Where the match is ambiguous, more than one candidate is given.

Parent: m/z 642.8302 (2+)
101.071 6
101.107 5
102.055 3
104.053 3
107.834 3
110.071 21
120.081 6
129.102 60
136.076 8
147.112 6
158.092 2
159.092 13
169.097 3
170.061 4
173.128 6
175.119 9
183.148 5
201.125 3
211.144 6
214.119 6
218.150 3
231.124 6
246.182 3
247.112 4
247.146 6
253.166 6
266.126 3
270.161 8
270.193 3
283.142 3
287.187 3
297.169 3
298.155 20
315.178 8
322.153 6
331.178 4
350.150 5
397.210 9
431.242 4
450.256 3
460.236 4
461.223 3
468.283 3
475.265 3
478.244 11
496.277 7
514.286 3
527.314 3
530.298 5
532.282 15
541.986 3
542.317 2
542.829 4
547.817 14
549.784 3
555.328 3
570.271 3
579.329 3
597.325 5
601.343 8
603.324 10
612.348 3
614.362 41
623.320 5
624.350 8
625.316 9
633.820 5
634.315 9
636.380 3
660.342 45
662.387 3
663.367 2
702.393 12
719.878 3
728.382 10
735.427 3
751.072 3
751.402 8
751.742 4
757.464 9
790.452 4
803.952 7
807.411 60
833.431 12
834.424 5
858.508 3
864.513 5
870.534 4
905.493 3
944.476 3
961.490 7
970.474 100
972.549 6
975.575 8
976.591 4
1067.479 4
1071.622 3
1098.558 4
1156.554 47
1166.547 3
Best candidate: KWYFGAGGSVGR
Conf.: 0.99
Elemental formula: C60H85N17O15
Precursor mass error: +3.7 ppm
Backbone bonds with an ion: 8 of 11
Species: Akkermansia muciniphila
Peak assignments:
mz,ion
970.47,y10+
807.41,y9+
1156.55,y11+
660.34,y8+
298.16,b2-NH3+
532.28,y6+
159.09,W immonium
478.24,b3+
603.32,y7+
625.32,b4+
175.12,y1+
634.32,precursor-NH3++
136.08,Y immonium
315.18,b2+
120.08,F immonium
322.15,WY-CO internal
633.82,precursor-H2O++
101.11,a1+
350.15,WY internal
460.24,b3-H2O+
570.27,y11-NH3++
287.19,a2+
297.17,b2-H2O+
475.27,y5+
461.22,b3-NH3+
158.09,y1-NH3+

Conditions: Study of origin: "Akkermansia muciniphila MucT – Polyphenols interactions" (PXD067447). The analysed material came from Akkermansia muciniphila ATCC BAA-835. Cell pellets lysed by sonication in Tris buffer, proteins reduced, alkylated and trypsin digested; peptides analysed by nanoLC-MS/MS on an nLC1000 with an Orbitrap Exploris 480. Recorded for this sample: strain: MucT (ATCC BAA-835); material: cells; medium: basal medium; treatment: vehicle control; time: 12 h. Enzyme used for proteolysis: trypsin. MS/MS on Orbitrap Exploris 480, fragmentation by HCD.